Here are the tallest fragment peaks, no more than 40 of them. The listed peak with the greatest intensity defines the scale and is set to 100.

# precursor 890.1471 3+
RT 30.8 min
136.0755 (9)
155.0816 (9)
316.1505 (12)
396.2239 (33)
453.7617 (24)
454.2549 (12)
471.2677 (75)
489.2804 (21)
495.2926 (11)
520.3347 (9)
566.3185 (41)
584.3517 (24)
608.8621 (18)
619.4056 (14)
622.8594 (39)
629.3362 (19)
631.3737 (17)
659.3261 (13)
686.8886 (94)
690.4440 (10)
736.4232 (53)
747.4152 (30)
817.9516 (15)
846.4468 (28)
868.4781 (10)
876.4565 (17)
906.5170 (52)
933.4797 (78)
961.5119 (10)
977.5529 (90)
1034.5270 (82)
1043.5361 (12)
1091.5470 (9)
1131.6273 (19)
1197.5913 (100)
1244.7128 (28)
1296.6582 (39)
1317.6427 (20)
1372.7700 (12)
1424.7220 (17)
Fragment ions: y4 471.27; y5 584.35; y6 747.42; y7 876.46; y8 933.48; y9 1034.53; y10 1197.59; y11 1296.66; y12 1424.72; y15++ 846.45; b4 520.33; b5 619.41; b6 690.44; b8 906.52; b8++ 453.76; b9 977.55; b9++ 489.28; b11 1131.63; b11++ 566.32; b12 1244.71; b12++ 622.86; b13 1372.77; b13++ 686.89; b14++ 736.42; b15++ 817.95; b16++ 868.48; b18++ 961.51; internal PG 155.08; internal PGLQ 396.22; internal PGLQV 495.29; Imm-Y 136.08
Rank 1: HRLIVATDAPGLQVYTGEYLPQAR
Reliability: 0.99
Elemental formula: C120H190N34O35
Calculated monoisotopic mass: 2667.4133 Da
Error: +2.3 ppm
Share of listed intensity explained: 89%
Bond coverage: 15 of 23
Source protein: Aldose 1-epimerase (Amuc_1309, B2URP8)
Location: 257-280
Order not shown by the fragments: H1-I4, T7-D8, P10-G11, P21-R24
Probably mixed in: TVDFPEGYEIPSGVNR, 2+, precursor 890.43. Ions: b3 316.15; y6 629.34; y10 1091.55; y12 1317.64

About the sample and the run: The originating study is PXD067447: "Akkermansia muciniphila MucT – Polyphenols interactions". The sample originates from Akkermansia muciniphila ATCC BAA-835. Sample details: strain: MucT (ATCC BAA-835); material: cells; medium: basal medium; treatment: vehicle control; time: 12 h. Protease for the digest: trypsin. These are HCD spectra acquired on Orbitrap Exploris 480.